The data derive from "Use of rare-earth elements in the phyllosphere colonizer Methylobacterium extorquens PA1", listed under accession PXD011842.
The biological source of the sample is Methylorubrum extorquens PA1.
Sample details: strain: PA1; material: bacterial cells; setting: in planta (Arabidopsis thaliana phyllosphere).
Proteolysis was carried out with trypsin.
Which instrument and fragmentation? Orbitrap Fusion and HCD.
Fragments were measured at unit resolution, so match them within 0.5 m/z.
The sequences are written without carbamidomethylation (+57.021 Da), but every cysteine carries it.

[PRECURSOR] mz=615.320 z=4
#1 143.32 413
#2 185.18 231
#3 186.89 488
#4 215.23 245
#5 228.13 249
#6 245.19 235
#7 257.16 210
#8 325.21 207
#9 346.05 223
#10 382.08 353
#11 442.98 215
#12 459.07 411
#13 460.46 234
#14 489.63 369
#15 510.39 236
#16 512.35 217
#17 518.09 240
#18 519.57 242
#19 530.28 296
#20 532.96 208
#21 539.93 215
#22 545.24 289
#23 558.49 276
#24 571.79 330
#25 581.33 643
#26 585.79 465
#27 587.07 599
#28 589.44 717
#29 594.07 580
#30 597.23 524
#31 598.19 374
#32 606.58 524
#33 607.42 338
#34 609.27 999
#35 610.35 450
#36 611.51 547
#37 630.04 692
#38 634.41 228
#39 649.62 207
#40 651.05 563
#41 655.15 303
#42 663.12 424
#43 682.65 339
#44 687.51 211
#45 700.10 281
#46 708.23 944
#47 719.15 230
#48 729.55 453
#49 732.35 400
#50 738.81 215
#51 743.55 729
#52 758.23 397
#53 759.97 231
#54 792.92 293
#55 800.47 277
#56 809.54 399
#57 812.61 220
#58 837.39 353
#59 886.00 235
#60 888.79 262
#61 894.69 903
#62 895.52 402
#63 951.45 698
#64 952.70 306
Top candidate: VDMLVIGGGMANTFLHAQGKDVGK (prob. 90%)
Modifications: none
Molecular formula: C107H176N30O32S2
Theoretical neutral mass: 2457.2508 Da
Explained intensity: 25%
Bond coverage: 10 of 23
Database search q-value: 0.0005
From protein: Phosphoglycerate kinase (pgk, A9W5A7)
Location: 214-237
Taxon: Methylorubrum extorquens
Residues the ladder does not order: V1-D2, T13-K24
Fragment annotation: 215.23 b2, 346.05 b3, 459.07 b4, 530.28 a5, 539.93 y15^3+, 558.49 b5, 634.41 y19^3+, 651.05 y12^2+, 708.23 y13^2+, 743.55 y14^2+, 837.39 y16^2+, 894.69 y18^2+, 951.45 y19^2+